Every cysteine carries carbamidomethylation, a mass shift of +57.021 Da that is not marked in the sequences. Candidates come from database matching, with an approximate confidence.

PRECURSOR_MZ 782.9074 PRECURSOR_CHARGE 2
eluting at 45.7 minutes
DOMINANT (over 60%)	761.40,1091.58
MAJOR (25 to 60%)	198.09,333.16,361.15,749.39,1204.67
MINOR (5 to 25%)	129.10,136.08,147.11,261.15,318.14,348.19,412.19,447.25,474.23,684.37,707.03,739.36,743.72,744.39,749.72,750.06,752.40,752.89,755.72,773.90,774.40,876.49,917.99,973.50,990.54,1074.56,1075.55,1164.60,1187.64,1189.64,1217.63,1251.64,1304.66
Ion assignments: 147.11 -> y1, 261.15 -> y2, 348.19 -> y3, 447.25 -> y4, 876.49 -> y8, 990.54 -> y9, 1091.58 -> y10, 1204.67 -> y11, 684.37 -> y12^2, 198.09 -> b2, 361.15 -> b3, 474.23 -> b4, 1217.63 -> b11, 1304.66 -> b12, 129.10 -> y1-H2O, 973.50 -> y9-NH3, 1187.64 -> y11-NH3, 333.16 -> a3, 1189.64 -> a11, 773.90 -> p-H2O^2, 774.40 -> p-NH3^2, 136.08 -> Imm-Y
ID: (carb)-PGYITNSSRVVSNK - 99%
PTMs: carbamylation on the N-terminus
Theoretical neutral mass: 1563.8005 Da
Precursor mass error: -0.2 ppm
Intensity explained: 60%
Bond coverage: 9 of 13
Protein match: Zinc finger protein 280D (ZNF280D, Q6N043)
Residues: 127-140
Organism: Homo sapiens
Observed mass: 1563.800 Da
Stretches of unproven order: P1-G2, S7-V10

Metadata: The sample derives from Homo sapiens. The sample: strain: U2OS; treatment: hydroxyurea; time: 24 h; extract: His10-SUMO-2 conjugate purification (denaturing). Digestion protease: trypsin. Fragmentation technique: HCD.